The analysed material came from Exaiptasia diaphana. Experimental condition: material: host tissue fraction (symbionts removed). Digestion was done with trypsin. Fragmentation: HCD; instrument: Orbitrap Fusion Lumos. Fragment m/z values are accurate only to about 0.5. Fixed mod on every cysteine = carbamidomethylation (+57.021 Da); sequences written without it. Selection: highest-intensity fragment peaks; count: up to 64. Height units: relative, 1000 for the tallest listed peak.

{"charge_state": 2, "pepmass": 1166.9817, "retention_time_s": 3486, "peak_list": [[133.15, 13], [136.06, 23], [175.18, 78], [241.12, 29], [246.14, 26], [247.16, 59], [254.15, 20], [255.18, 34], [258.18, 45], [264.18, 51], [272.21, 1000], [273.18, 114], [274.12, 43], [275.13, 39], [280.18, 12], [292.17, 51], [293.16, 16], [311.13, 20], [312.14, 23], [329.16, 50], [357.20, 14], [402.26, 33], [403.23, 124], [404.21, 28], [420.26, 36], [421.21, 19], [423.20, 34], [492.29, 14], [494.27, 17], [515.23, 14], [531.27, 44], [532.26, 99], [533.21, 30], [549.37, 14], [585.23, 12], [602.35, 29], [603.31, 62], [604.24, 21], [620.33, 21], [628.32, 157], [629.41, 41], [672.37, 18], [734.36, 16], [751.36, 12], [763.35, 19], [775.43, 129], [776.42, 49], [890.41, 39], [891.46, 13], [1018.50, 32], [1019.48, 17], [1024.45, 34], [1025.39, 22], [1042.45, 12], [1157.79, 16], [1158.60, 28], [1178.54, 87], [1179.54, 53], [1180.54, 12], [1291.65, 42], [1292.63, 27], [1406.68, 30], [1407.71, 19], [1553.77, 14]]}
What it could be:
- QYQEACFDICQDFPSGDPR | very high
Mods: only the fixed ones
Precursor error: -1.6 ppm
Intensity explained: 76%
Backbone bonds with an ion: 12 of 18
Source protein: Beta/gamma crystallin 'Greek key' domain-containing protein (A0A913X303)
Observed mass: 2331.949 Da
What each peak is:
y1 175.18
y2 272.21
y6 628.32
y7 775.43
y8 890.41
y9 1018.50
y10 1178.54
y11 1291.65
y12 1406.68
b2 292.17
b3 420.26
b5 620.33
b8 1042.45
y2-H2O 254.15
y2-NH3 255.18
b3-H2O 402.26
b3-NH3 403.23
b4-NH3 532.26
b5-H2O 602.35
b5-NH3 603.31
b6-NH3 763.35
b8-H2O 1024.45
a2 264.18
immonium Y 136.06
b3-NH3 isotope 404.21
b4-NH3 isotope 533.21
b5-NH3 isotope 604.24
y6 isotope 629.41
y7 isotope 776.42
y8 isotope 891.46
y9 isotope 1019.48
y10 isotope 1179.54
y11 isotope 1292.63
y12 isotope 1407.71